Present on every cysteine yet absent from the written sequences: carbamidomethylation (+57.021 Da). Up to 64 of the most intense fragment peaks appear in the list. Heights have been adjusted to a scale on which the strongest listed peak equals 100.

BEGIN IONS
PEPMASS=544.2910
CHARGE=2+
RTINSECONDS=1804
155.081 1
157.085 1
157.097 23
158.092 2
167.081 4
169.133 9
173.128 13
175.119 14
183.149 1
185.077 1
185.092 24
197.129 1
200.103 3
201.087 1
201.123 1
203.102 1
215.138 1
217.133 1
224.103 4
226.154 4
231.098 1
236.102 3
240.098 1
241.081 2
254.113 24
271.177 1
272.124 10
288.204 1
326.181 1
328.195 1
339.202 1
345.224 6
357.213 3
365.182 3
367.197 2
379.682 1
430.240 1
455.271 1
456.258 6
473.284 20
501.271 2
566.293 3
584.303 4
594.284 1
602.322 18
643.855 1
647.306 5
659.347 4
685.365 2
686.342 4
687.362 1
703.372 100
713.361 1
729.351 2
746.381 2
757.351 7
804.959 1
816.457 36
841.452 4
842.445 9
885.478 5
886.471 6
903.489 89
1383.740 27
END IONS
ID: SPSITEQGLR (80%); SPSLTEQGLR (20%)
Annotation, taking the likeliest candidate:
- 157.097: a2
- 158.092: y1-NH3
- 167.081: b2-H2O
- 173.128: internal-SI-CO
- 175.119: y1
- 185.092: b2
- 197.129: internal-IT-H2O
- 201.123: internal-SI
- 203.102: internal-TE-CO
- 215.138: internal-IT
- 231.098: internal-TE
- 254.113: b3-H2O
- 271.177: y2-NH3
- 272.124: b3
- 288.204: y2
- 328.195: y3-NH3
- 345.224: y3
- 367.197: b4-H2O
- 455.271: y4-H2O
- 456.258: y4-NH3
- 473.284: y4
- 602.322: y5
- 685.365: y6-H2O
- 686.342: y6-NH3
- 703.372: y6
- 816.457: y7
- 885.478: y8-H2O
- 903.489: y8

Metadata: Recorded for this sample: organism: Carassius carassius. Protein cleavage by trypsin. Instrument | Q Exactive.